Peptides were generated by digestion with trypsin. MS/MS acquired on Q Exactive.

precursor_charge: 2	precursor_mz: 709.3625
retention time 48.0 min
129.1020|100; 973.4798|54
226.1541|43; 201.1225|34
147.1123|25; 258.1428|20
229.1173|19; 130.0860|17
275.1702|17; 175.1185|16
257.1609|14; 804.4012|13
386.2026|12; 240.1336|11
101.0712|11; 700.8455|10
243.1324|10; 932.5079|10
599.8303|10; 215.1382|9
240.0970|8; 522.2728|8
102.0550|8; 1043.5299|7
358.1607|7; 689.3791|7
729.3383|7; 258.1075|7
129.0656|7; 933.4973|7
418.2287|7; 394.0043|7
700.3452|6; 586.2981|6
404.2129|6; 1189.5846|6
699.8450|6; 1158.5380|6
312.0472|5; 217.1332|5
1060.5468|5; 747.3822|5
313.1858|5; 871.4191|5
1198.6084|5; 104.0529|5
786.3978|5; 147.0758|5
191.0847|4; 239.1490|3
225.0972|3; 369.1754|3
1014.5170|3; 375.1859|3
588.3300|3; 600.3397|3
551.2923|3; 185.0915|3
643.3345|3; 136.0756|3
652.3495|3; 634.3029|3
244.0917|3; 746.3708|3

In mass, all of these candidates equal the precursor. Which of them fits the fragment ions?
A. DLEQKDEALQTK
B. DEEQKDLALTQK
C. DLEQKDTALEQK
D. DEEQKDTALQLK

C.

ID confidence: 0.99
Fragment matches: 129.1020 is y1-H2O; 201.1225 is a2; 147.1123 is y1; 258.1428 is y2-NH3; 229.1173 is b2; 130.0860 is y1-NH3; 275.1702 is y2; 257.1609 is y2-H2O; 804.4012 is y7; 386.2026 is y3-H2O; 101.0712 is Imm-Q; 700.8455 is precursor-NH3++; 932.5079 is y8; 522.2728 is y9-NH3++; 102.0550 is Imm-E; 1043.5299 is y9-NH3; 358.1607 is b3; 689.3791 is y6; 729.3383 is b6; 700.3452 is precursor-H2O++; 586.2981 is y10-H2O++; 404.2129 is y3; 1189.5846 is y10; 1060.5468 is y9; 786.3978 is y7-H2O; 1014.5170 is b9; 588.3300 is y5; 643.3345 is y11-NH3++